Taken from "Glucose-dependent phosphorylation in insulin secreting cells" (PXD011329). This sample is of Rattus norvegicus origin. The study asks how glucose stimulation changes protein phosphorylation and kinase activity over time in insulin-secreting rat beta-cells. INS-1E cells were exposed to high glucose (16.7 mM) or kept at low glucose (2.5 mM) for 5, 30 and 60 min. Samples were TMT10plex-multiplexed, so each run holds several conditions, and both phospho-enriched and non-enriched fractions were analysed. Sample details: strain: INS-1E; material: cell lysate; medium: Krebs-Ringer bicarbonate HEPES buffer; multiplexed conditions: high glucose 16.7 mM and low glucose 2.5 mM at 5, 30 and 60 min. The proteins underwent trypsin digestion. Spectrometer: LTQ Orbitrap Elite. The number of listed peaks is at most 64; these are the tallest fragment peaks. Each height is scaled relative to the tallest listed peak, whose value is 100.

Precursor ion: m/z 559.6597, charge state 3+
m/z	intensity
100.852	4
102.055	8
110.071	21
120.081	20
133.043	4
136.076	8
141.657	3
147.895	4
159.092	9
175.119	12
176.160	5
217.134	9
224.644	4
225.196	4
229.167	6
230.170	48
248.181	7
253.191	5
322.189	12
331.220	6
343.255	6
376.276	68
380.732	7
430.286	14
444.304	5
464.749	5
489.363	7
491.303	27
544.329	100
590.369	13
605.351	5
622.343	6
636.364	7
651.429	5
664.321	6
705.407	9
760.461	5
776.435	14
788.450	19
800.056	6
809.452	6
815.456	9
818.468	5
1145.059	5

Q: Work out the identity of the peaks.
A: 376.276 = y1, 491.303 = y2, 590.369 = y3, 776.435 = y5, 331.220 = b1, 430.286 = b2, 544.329 = b3, 788.450 = b5, 760.461 = a5, 120.081 = imm(F), 230.170 = whole tag

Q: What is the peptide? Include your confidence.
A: [TMT6plex]-TVNPFLADVDK[TMT6plex]
Conf.: secure

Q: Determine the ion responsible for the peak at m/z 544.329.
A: The peak at m/z 544.329 is assigned to b3, which represents the first 3 residues (TVN), charge 1+.